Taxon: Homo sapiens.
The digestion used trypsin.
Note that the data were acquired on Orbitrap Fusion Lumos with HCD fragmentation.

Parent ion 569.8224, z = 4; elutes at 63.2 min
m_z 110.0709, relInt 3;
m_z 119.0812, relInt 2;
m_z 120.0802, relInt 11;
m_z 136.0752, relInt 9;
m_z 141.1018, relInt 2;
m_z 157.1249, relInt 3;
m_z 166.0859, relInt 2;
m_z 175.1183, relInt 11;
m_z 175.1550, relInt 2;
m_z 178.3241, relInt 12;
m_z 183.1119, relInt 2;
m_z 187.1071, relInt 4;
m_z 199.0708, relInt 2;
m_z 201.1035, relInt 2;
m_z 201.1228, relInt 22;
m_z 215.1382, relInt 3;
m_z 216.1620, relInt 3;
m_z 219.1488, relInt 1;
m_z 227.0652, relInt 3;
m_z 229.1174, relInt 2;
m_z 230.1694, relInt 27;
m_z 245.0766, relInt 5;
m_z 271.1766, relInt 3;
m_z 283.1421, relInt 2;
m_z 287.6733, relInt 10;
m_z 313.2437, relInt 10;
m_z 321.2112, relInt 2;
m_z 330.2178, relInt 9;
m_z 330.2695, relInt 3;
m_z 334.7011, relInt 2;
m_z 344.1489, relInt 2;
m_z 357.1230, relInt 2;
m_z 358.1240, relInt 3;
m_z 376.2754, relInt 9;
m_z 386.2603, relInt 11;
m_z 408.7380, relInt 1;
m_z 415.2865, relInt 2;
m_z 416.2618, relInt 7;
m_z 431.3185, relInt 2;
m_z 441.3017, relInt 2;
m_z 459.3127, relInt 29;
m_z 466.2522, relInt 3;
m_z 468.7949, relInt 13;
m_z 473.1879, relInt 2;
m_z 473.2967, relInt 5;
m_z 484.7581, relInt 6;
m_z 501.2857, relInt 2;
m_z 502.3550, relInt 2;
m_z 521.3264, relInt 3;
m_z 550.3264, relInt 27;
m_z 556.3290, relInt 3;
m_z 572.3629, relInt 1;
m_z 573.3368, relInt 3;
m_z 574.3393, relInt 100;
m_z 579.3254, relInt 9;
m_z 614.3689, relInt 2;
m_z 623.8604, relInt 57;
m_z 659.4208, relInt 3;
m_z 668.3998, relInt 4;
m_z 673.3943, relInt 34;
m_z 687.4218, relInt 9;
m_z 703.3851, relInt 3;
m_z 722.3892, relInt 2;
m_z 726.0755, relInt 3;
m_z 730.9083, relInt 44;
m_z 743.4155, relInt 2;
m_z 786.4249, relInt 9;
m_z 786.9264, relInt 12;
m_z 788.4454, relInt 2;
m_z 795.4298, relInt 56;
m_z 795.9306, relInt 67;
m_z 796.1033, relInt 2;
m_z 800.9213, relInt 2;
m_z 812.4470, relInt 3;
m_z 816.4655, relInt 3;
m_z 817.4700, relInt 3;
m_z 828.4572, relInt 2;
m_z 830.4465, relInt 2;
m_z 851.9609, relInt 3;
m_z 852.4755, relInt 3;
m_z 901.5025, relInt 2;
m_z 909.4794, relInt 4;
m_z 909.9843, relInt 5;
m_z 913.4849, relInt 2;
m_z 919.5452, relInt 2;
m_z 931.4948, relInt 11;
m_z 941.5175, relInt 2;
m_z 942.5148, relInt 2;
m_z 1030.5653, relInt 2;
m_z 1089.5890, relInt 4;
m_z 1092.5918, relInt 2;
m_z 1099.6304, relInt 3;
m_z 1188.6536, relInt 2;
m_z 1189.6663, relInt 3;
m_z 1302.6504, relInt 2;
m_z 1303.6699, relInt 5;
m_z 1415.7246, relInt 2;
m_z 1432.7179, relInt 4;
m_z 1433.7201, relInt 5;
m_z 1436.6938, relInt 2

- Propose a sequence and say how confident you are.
  - TK[+229.1629]DIEDVFYK[+229.1629]YGAIR	0.99

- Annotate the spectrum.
  y1 at 175.1183, y4 at 416.2618, y5 at 579.3254, y6 2+ at 468.7949, y7 2+ at 550.3264, y8 2+ at 623.8604, y9 2+ at 673.3943, y10 2+ at 730.9083, y11 2+ at 795.4298, y13 2+ at 909.4794, b2 at 459.3127, b3 at 574.3393, b3 2+ at 287.6733, b4 at 687.4218, b5 at 816.4655, b5 2+ at 408.7380, b6 at 931.4948, b6 2+ at 466.2522, b7 at 1030.5653, y2-NH3 at 271.1766, y10-NH3 2+ at 722.3892, y11-H2O 2+ at 786.4249, b2-H2O at 441.3017, b3-H2O at 556.3290, b6-H2O at 913.4849, a2 at 431.3185, int DI-CO at 201.1228, int ED-H2O at 227.0652, int DI at 229.1174, int ED at 245.0766, int DIED at 473.1879, int YK[+229.1629] at 521.3264, int FYK[+229.1629] at 668.3998, Imm-F at 120.0802, Imm-Y at 136.0752, whole tag at 230.1694, y11-H2O 2+ iso1 at 786.9264, y11 2+ iso1 at 795.9306, b5 iso1 at 817.4700, y13 2+ iso1 at 909.9843